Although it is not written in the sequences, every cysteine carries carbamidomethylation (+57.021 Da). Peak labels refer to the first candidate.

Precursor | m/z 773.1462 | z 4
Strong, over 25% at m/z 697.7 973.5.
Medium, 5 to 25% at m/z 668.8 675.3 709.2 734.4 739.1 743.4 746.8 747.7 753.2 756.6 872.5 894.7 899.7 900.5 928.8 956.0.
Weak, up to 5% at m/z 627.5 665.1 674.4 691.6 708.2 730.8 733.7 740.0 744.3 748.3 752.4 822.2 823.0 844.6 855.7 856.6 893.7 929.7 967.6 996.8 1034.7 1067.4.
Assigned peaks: -
Call: no confident match
Neutral mass: 3088.556 Da

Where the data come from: Proteolytic enzyme: trypsin. Peptides were fragmented with CID. The fragment scans are low resolution (about ±0.5 m/z).